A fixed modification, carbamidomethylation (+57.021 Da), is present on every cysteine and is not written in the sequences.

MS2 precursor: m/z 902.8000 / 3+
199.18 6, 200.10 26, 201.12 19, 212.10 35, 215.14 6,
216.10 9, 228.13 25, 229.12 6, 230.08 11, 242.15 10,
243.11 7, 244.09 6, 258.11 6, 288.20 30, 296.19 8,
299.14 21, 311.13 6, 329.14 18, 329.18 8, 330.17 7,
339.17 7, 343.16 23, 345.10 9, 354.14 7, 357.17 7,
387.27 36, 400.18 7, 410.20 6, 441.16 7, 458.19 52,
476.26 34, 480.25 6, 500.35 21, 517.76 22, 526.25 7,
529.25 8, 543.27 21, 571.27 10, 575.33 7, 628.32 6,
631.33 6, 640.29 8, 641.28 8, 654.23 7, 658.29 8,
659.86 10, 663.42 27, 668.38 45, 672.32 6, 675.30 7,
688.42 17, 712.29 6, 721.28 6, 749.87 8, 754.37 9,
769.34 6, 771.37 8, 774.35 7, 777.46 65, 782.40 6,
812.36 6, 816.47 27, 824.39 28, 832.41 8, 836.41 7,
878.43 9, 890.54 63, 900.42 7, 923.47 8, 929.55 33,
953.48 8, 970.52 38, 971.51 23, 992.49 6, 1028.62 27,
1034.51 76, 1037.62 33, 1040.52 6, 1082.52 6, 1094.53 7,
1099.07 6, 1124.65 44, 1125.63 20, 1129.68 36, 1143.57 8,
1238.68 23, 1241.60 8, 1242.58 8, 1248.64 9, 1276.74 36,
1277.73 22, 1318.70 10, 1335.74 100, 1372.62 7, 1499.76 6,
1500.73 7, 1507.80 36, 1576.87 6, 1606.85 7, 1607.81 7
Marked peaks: 288.20 -> y2 +LR, 387.27 -> y3 +V, 500.35 -> y4 +L, 663.42 -> y5 +Y, 777.46 -> y6 +N, 890.54 -> y7 +L, 1037.62 -> y8 +F, 1124.65 -> y9 +S, 1238.68 -> y10 +N, 1335.74 -> y11 +P, 668.38 -> y11^2, 1507.80 -> y13 +GD, 1606.85 -> y14 +V, 229.12 -> b2 +LD, 343.16 -> b3 +N, 458.19 -> b4 +D, 571.27 -> b5 +I, 658.29 -> b6 +S, 771.37 -> b7 +L, 900.42 -> b8 +E, 1318.70 -> y11-NH3, 659.86 -> y11-NH3^2, 441.16 -> b4-NH3, 640.29 -> b6-H2O, 641.28 -> b6-NH3, 754.37 -> b7-NH3, 1082.52 -> b10-NH3, 201.12 -> a2, 543.27 -> a5, 200.10 -> AQ internal, 212.10 -> PN internal, 228.13 -> QV internal, 230.08 -> DN internal, 299.14 -> PNS internal, 311.13 -> EAQ-H2O internal, 329.14 -> EAQ internal, 330.17 -> SLE internal, 345.10 -> DND internal, 400.18 -> QVGD internal
Peptide matches:
  LDNDISLEAQVGDPNSFLNYLVLR at M+1 [good, 90%]
Elemental formula: C120H189N31O40
Calculated monoisotopic mass: 2704.3708 Da
Explained intensity: 54%
Protein match: [Pyruvate dehydrogenase [acetyl-transferring]]-phosphatase 1, mitochondrial (PDP1, Q9P0J1)
Protein positions: 243-266
Protein's organism: Homo sapiens

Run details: Sample species: Homo sapiens. Sample conditions: material: cultured cells; medium: RPMI 1640 with 10% fetal calf serum. Digested with trypsin. The technique used to fragment the peptides was HCD.